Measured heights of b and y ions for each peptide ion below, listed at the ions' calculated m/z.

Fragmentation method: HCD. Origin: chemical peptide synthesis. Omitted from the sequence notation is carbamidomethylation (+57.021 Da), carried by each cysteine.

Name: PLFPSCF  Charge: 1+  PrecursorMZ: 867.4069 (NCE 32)
(211.144 40.0%) (b2)
(326.117 47.0%) (y2)
(358.213 14.0%) (b3)
(413.149 14.0%) (y3)
(455.265 5.0%) (b4)
(510.202 100.0%) (y4)
(542.297 2.0%) (b5)
(657.270 32.0%) (y5)

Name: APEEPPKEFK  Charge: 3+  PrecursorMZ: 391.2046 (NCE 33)
(147.113 26.5%) (y1)
(169.097 8.2%) (b2)
(294.181 44.9%) (y2)
(298.140 3.1%) (b3)
(324.689 9.2%) (y5^2)
(373.216 79.6%) (y6^2)
(423.224 14.3%) (y3)
(427.182 2.0%) (b4)
(437.737 1.0%) (y7^2)
(502.258 11.2%) (y8^2)
(524.235 1.0%) (b5)
(550.785 10.2%) (y9^2)
(551.319 15.3%) (y4)
(648.372 51.0%) (y5)
(745.424 100.0%) (y6)
(874.467 7.1%) (y7)
(1003.509 8.2%) (y8)

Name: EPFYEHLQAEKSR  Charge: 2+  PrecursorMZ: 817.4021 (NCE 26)
(175.119 8.0%) (y1)
(227.103 4.0%) (b2)
(262.151 12.0%) (y2)
(374.171 8.0%) (b3)
(390.246 22.0%) (y3)
(484.767 25.0%) (y8^2)
(519.289 12.0%) (y4)
(537.234 7.0%) (b4)
(549.289 9.0%) (y9^2)
(590.326 27.0%) (y5)
(630.820 36.0%) (y10^2)
(666.277 8.0%) (b5)
(704.354 52.0%) (y11^2)
(718.384 46.0%) (y6)
(752.881 100.0%) (y12^2)
(803.336 8.0%) (b6)
(831.468 46.0%) (y7)
(916.420 11.0%) (b7)
(968.527 57.0%) (y8)
(1044.479 5.0%) (b8)
(1097.570 36.0%) (y9)
(1115.516 3.0%) (b9)
(1244.558 4.0%) (b10)
(1260.633 19.0%) (y10)
(1407.702 8.0%) (y11)

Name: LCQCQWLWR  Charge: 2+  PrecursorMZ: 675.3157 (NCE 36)
(175.119 53.0%) (y1)
(274.122 35.0%) (b2)
(361.198 71.0%) (y2)
(402.181 8.0%) (b3)
(474.282 48.0%) (y3)
(562.211 1.0%) (b4)
(660.362 55.0%) (y4)
(788.420 41.0%) (y5)
(876.349 2.0%) (b6)
(948.451 98.0%) (y6)
(1076.509 100.0%) (y7)
(1236.540 18.0%) (y8)

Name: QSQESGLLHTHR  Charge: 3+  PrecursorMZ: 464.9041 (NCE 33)
(175.119 54.0%) (y1)
(216.098 20.0%) (b2)
(275.646 43.0%) (y4^2)
(312.178 24.0%) (y2)
(332.188 27.0%) (y5^2)
(344.156 1.0%) (b3)
(388.730 8.0%) (y6^2)
(413.226 81.0%) (y3)
(417.241 29.0%) (y7^2)
(460.757 67.0%) (y8^2)
(525.278 28.0%) (y9^2)
(550.284 100.0%) (y4)
(589.307 5.0%) (y10^2)
(632.823 8.0%) (y11^2)
(663.369 39.0%) (y5)
(776.453 3.0%) (y6)
(833.474 9.0%) (y7)
(920.506 10.0%) (y8)
(1049.549 5.0%) (y9)

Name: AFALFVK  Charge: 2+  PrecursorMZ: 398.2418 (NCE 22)
(147.113 3.0%) (y1)
(219.113 26.0%) (b2)
(246.181 4.0%) (y2)
(290.150 5.0%) (b3)
(362.723 9.0%) (y6^2)
(393.250 7.0%) (y3)
(506.334 13.0%) (y4)
(577.371 100.0%) (y5)
(724.439 13.0%) (y6)

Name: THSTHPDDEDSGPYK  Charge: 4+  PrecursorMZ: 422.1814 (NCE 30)
(147.113 51.0%) (y1)
(204.118 66.0%) (y3^2)
(232.629 16.0%) (y4^2)
(239.114 83.0%) (b2)
(276.145 4.0%) (y5^2)
(282.630 9.0%) (b5^2)
(310.176 69.0%) (y2)
(326.146 21.0%) (b3)
(388.670 25.0%) (b7^2)
(407.229 95.0%) (y3)
(427.194 4.0%) (b4)
(446.183 100.0%) (b8^2)
(464.250 69.0%) (y4)
(510.704 78.0%) (b9^2)
(551.282 38.0%) (y5)
(564.253 34.0%) (b5)
(568.218 60.0%) (b10^2)
(666.309 3.0%) (y6)